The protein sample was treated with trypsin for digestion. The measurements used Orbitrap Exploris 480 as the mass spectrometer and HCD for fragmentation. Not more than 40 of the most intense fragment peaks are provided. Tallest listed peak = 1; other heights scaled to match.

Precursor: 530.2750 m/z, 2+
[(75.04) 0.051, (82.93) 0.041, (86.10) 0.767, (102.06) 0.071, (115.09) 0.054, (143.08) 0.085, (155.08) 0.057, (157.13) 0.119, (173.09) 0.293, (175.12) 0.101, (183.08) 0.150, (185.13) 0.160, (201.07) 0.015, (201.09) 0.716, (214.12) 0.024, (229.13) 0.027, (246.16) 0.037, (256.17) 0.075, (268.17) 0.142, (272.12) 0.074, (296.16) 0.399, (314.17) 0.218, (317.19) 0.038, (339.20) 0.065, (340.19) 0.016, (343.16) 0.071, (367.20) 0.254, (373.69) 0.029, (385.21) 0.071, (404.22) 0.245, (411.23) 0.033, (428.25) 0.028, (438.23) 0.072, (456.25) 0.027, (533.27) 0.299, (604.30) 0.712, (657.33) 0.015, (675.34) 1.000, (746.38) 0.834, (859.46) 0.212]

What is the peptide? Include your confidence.
EALAAAESAAR
Match probability: 0.99
Lower-ranked matches: n/a

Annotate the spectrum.
86.10 -> imm L/I | 102.06 -> a1 | 115.09 -> int. AA-28 | 143.08 -> int. AA | 157.13 -> int. AL-28 | 173.09 -> a2 | 175.12 -> y1 | 183.08 -> b2-18 | 185.13 -> int. AL | 201.09 -> b2 | 214.12 -> int. AAA | 229.13 -> y2-17 | 246.16 -> y2 | 256.17 -> int. ALA | 272.12 -> int. AAE | 296.16 -> b3-18 | 314.17 -> b3 | 317.19 -> y3 | 343.16 -> int. AAAE | 367.20 -> b4-18 | 373.69 -> y8^2 | 385.21 -> b4 | 404.22 -> y4 | 428.25 -> a5 | 438.23 -> b5-18 | 456.25 -> b5 | 533.27 -> y5 | 604.30 -> y6 | 657.33 -> y7-18 | 675.34 -> y7 | 746.38 -> y8 | 859.46 -> y9

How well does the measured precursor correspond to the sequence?
Theoretical m/z 530.2751; mass error -0.2 ppm.

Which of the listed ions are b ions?
b2, b3, b4 and b5.

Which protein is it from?
Histone family protein nucleoid-structuring protein H-NS (Pden_2782, A1B5S2), residues 34 to 44.

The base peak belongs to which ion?
That peak, m/z 675.34, is y7: the last 7 residues (AAESAAR), charge 1+.